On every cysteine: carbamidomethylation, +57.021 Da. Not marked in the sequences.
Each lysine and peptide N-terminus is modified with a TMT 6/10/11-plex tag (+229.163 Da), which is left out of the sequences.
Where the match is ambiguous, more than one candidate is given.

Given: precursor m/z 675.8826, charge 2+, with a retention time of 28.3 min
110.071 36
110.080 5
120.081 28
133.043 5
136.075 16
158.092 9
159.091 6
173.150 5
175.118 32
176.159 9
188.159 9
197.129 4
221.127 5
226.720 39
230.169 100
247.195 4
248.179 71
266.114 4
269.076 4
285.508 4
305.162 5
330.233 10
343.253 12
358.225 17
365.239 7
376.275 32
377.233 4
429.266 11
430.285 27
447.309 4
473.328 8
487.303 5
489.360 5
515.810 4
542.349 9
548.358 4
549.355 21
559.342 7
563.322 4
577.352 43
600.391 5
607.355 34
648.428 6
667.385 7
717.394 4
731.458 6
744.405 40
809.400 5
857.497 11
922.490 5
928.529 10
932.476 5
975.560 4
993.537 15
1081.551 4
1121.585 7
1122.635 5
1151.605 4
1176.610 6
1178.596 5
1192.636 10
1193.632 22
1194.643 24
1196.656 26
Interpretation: QALSDLATFR, almost certain
Mods: only the fixed ones | Calculated mass: 1349.7506 Da | Explained intensity: 39% | Bonds covered: 7 of 9
Assignments: y1 at 175.118, y5 at 607.355, y7 at 809.400, y8 at 922.490, y9 at 993.537, b1 at 358.225, b2 at 429.266, b3 at 542.349, b5 at 744.405, b6 at 857.497, b7 at 928.529, b9 at 1176.610, y1-NH3 at 158.092, y2-NH3 at 305.162, a1 at 330.233, prec-NH3²⁺ at 667.385, F immonium at 120.081, cleaved tag at 230.169

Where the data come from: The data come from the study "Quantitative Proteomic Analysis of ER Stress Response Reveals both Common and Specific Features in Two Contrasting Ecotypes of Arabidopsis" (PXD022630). Sample from Arabidopsis thaliana. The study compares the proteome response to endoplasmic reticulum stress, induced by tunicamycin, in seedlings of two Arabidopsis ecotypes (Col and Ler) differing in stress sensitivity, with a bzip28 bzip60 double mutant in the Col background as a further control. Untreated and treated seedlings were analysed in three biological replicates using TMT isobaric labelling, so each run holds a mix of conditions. Enzyme: trypsin. Instrument: Q Exactive (fragmentation by HCD).